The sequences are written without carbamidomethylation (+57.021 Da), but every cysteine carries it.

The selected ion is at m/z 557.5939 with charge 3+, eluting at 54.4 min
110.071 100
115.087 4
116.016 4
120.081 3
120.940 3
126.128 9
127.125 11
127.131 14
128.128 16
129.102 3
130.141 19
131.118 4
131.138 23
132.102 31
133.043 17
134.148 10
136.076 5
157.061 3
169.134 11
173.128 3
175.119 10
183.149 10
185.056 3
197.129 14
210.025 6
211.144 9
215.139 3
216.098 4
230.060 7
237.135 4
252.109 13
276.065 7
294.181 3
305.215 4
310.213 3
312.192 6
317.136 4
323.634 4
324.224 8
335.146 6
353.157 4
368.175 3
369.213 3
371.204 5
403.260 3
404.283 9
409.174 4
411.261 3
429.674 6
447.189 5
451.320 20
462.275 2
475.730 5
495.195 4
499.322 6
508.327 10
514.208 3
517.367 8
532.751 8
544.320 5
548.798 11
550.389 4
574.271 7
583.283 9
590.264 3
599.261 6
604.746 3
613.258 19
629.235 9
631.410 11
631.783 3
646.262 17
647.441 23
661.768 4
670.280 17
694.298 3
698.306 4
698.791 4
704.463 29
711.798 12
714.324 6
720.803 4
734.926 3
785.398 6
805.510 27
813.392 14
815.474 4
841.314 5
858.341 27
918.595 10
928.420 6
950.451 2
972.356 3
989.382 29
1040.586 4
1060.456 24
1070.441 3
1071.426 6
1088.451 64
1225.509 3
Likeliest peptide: CDVRDPDMVHNTVL (confident)
Mods: only the fixed ones
Theoretical neutral mass: 1669.7552 Da
Explained intensity: 47%
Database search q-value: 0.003
From protein: 2,4-dienoyl-CoA reductase [(3E)-enoyl-CoA-producing], mitochondrial (Decr1, Q9CQ62)
Location: 116-129
Protein's organism: Mus musculus
Measured neutral mass: 1669.760 Da
Stretches of unproven order: C1-D2, V3-D5, P6-D7
Labelled peaks: y1 (132.10) | b2 (276.07) | b5 (646.26) | b5(2+) (323.63) | b7 (858.34) | b7(2+) (429.67) | b8 (989.38) | b8(2+) (495.20) | b9 (1088.45) | b10 (1225.51) | b10(2+) (613.26) | b11(2+) (670.28) | b12(2+) (720.80) | b4-17 (514.21) | b5-17 (629.24) | b7-17 (841.31) | b8-17 (972.36) | b9-18 (1070.44) | b9-17 (1071.43) | b10-17(2+) (604.75) | b11-17(2+) (661.77) | b12-18(2+) (711.80) | a1 (133.04) | a9 (1060.46) | int NT (216.10) | int VH (237.14) | int HN (252.11) | int HNT-18 (335.15) | int HNT (353.16) | int MVH (368.18) | int DVR (371.20) | int PDMVHN (694.30) | immonium H (110.07)

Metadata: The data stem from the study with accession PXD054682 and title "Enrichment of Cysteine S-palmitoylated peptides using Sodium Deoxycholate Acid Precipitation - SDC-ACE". Species listed for the study: Acyrthosiphon pisum and Mus musculus. Conditions of this sample: material: tissue membrane protein fraction (pooled TMT mix of six tissues); tmt channels: kidney, heart, brain, liver, brown adipose tissue, white adipose tissue (2 replicates each), tissue mixture; extract: SDC-ACE enriched de-palmitoylated peptides; method: TMTpro labelling, high pH RP fractionation, Orbitrap Exploris 480, HCD; fraction: high pH fraction 02. The protease used was trypsin. MS/MS fragmentation: HCD.